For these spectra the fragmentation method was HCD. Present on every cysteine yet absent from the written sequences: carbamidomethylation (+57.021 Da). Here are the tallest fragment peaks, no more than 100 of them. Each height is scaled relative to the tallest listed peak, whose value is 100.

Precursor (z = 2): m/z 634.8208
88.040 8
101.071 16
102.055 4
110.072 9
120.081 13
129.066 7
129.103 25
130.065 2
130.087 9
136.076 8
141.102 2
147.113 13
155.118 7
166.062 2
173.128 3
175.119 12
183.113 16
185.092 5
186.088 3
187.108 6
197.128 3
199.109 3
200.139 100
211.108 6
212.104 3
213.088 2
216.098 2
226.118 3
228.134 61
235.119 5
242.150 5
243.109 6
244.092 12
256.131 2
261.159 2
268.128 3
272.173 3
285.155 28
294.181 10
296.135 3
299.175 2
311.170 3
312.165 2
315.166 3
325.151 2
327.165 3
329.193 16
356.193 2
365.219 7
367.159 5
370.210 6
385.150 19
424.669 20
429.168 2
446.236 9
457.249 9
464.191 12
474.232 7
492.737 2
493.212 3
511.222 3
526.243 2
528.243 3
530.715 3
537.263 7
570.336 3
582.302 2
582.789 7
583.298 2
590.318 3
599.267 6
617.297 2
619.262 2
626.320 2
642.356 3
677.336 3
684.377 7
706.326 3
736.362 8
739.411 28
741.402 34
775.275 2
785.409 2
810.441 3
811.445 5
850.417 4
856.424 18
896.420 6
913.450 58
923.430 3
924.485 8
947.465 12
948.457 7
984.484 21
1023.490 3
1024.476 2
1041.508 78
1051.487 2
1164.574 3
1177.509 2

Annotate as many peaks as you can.
y_1 +R (175.119), y_2 +P (272.173), y_3 +G (329.193), y_4 +Q (457.249), y_5 +L (570.336), y_6 +N (684.377), y_7 +G (741.402), y_8 +N[Deamidated] (856.424), y_9 +G (913.450), y_10 +A (984.484), y_11 +G (1041.508), b_2 +NL (228.134), b_3 +G (285.155), b_4 +A (356.193), b_6 +GN[Deamidated] (528.243), y_3-NH3 (312.165), y_9-NH3 (896.420), y_11-NH3 (1024.476), b_2-NH3 (211.108), b_3-NH3 (268.128), b_10-NH3 (923.430), a_2 (200.139), int(GA) (129.066), int(QG) (186.088), int(LQ) (242.150), int(AGN[Deamidated]) (244.092), imm. Q (101.071)

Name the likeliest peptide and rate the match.
NLGAGN[Deamidated]GNLQGPR
Conf.: 0.99

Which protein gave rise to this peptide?
Matrin-3 (MATR3, P43243), residues 375 to 387.

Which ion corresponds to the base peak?
m/z 200.139: a_2, the first 2 residues (NL), charge 1+, minus CO.

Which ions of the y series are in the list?
y1, y2, y3, y4, y5, y6, y7, y8, y9, y10 and y11.

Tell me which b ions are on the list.
b2, b3, b4 and b6.